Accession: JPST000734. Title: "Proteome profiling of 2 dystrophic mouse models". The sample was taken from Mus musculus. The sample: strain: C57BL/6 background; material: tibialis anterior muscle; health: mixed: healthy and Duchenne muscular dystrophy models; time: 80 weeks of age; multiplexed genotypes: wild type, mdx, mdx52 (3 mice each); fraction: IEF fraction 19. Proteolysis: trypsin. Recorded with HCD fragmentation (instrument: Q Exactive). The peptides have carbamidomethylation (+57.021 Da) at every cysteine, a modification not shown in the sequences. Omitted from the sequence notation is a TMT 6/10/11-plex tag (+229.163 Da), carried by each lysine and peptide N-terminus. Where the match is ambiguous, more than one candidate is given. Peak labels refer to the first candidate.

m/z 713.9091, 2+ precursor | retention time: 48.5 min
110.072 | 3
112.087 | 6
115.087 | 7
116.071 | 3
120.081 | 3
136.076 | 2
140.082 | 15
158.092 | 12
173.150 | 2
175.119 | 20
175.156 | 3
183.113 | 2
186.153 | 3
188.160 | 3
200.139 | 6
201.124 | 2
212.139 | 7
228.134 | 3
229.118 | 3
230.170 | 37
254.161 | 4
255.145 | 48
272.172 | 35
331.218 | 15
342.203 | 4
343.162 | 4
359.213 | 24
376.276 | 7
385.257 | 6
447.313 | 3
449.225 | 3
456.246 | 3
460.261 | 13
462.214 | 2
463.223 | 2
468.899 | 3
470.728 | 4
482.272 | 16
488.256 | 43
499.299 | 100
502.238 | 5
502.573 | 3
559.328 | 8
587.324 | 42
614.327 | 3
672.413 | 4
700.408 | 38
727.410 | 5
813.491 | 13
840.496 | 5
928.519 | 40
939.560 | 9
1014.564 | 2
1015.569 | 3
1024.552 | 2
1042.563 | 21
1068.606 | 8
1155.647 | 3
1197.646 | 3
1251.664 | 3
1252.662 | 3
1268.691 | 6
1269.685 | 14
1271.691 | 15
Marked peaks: 175.119 = y1+ | 272.172 = y2+ | 385.257 = y3+ | 499.299 = y4+ | 614.327 = y5+ | 727.410 = y6+ | 840.496 = y7+ | 939.560 = y8+ | 1068.606 = y9+ | 359.213 = b1+ | 488.256 = b2+ | 587.324 = b3+ | 700.408 = b4+ | 813.491 = b5+ | 928.519 = b6+ | 1042.563 = b7+ | 1155.647 = b8+ | 158.092 = y1-NH3+ | 254.161 = y2-H2O+ | 255.145 = y2-NH3+ | 482.272 = y4-NH3+ | 1024.552 = b7-H2O+ | 331.218 = a1+ | 460.261 = a2+ | 559.328 = a3+ | 672.413 = a4+ | 1014.564 = a7+ | 200.139 = int NI-CO | 201.124 = int EV-CO | 228.134 = int NI | 229.118 = int EV | 342.203 = int EVL | 343.162 = int LDN | 456.246 = int LLDN | 112.087 = imm. R-NH3 | 230.170 = whole tag | 1015.569 = a7+ M+1
Top candidate: EEVLLDNIPR
Match confidence: very strong
PTMs: only the fixed ones
Chemical formula: C60[13C]4H108N15[15N]O20
Calculated monoisotopic mass: 1425.8030 Da
Mass error: +0.4 ppm
Backbone bonds with an ion: 9 of 9
Protein: WASH complex subunit 5 (Washc5, Q8C2E7)
Protein positions: 352-361
Protein's organism: Mus musculus
Observed mass: 1425.804 Da